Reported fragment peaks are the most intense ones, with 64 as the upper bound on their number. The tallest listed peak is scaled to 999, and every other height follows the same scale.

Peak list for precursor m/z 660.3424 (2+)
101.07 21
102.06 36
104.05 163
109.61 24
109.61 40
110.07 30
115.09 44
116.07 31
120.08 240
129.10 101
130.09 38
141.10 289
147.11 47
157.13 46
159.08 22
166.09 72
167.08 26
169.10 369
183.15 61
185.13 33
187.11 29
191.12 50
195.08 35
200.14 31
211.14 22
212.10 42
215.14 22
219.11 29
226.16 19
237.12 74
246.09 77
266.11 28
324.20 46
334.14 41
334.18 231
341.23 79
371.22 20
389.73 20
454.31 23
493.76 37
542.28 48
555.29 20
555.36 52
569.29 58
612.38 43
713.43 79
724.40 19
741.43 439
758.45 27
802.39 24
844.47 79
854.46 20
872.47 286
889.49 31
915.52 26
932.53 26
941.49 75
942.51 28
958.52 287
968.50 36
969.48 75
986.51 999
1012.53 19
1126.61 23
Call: ALRLTGEMNPAF
Estimated confidence: 99%
Modified residues: none | Elemental formula: C58H94N16O17S | Calculated monoisotopic mass: 1318.6704 Da | Precursor error: -0.1 ppm | Share of listed intensity explained: 81% | Cleavages seen: 10 of 11 | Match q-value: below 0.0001 | Observed mass: 1318.670 Da | Residues the ladder does not order: A1-L2
Interpreted peaks: 166.09 -> y1 | 237.12 -> y2 | 334.18 -> y3 | 185.13 -> b2 | 341.23 -> b3 | 454.31 -> b4 | 555.36 -> b5 | 612.38 -> b6 | 741.43 -> b7 | 371.22 -> b7 2+ | 872.47 -> b8 | 986.51 -> b9 | 493.76 -> b9 2+ | 542.28 -> b10 2+ | 219.11 -> y2-H2O | 324.20 -> b3-NH3 | 724.40 -> b7-NH3 | 854.46 -> b8-H2O | 968.50 -> b9-H2O | 969.48 -> b9-NH3 | 569.29 -> b11-NH3 2+ | 157.13 -> a2 | 713.43 -> a7 | 844.47 -> a8 | 958.52 -> a9 | 141.10 -> internal-PA-CO | 159.08 -> internal-TG | 169.10 -> internal-PA | 212.10 -> internal-NP | 215.14 -> internal-LT | 246.09 -> internal-MN | 102.06 -> imm E | 104.05 -> imm M | 120.08 -> imm F

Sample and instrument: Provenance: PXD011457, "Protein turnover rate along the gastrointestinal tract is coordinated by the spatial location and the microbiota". Taxonomy: Mus musculus. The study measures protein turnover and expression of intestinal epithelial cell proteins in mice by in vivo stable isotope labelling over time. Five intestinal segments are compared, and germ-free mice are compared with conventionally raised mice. Proteolysis was carried out with trypsin. Tandem mass spectra were obtained by HCD.